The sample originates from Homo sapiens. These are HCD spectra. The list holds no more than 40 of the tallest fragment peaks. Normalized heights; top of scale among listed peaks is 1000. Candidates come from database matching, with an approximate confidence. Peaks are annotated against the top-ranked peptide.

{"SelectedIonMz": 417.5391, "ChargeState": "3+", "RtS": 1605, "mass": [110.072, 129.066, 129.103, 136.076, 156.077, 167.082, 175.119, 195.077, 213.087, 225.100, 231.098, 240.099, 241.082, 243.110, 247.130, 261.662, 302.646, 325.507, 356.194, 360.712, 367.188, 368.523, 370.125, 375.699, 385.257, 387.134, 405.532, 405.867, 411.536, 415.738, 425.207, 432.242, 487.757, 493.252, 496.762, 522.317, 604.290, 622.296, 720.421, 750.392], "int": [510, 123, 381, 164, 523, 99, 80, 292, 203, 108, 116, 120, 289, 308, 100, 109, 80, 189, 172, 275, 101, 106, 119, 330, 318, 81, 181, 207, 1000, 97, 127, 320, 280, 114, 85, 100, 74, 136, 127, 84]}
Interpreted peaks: immonium H = 110.07, y1 = 156.08, y2-H2O = 225.10, a2 = 231.10, b2-H2O = 241.08, y2 = 243.11, y4^2 = 247.13, y5-H2O^2 = 302.65, y3 = 356.19, y6-NH3^2 = 367.19, b3-H2O = 370.13, y6^2 = 375.70, prec-H2O^3 = 411.54, y7^2 = 432.24, y8-H2O^2 = 487.76, y4 = 493.25, y8^2 = 496.76, y5-H2O = 604.29, y5 = 622.30, y6 = 750.39
Putative peptide: EEELKEHLSH (0.99)
Calculated monoisotopic mass: 1249.5939 Da
Precursor neutral mass: 1249.595 Da
Order not fixed by the main ion series: none